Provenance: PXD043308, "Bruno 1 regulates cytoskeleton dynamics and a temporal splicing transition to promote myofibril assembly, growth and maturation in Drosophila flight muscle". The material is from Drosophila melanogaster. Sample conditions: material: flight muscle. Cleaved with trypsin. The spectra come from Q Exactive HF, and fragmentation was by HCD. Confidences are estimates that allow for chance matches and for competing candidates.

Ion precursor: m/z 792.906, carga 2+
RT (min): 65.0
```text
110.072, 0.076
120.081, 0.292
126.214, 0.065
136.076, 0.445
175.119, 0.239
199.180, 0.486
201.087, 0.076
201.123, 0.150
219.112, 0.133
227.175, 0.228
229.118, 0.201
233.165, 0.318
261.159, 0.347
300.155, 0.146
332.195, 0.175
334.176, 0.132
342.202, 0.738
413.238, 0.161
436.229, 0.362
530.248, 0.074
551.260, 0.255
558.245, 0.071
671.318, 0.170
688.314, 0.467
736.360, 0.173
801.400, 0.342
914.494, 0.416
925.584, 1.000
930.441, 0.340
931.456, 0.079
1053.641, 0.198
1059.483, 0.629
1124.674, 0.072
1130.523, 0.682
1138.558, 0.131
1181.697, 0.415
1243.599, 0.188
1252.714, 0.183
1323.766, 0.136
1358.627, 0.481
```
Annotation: 175.12 = y1, 436.23 = y3, 551.26 = y4, 688.31 = y5, 801.40 = y6, 930.44 = y7, 1059.48 = y8, 530.25 = y8^2, 1130.52 = y9, 1243.60 = y10, 1358.63 = y11, 736.36 = y12^2, 227.18 = b2, 342.20 = b3, 199.18 = a2, 201.09 = internal-AE, 201.12 = internal-LD-CO, 229.12 = internal-LD, 300.16 = internal-DLA, 413.24 = internal-LDLA, 110.07 = imm(H), 120.08 = imm(F)
Sequence: ILDLAEELHDFNR 0.99
Monoisotopic mass: 1583.7944 Da | Matched intensity: 60% | Bonds covered: 11 of 12 | Protein: Heat shock protein 67B1 (Hsp67Ba, P05812) | Protein positions: 7-19 | Organism: Drosophila melanogaster | Cleavage: one end was not made by the enzyme | Order not fixed by the main ion series: F11-N12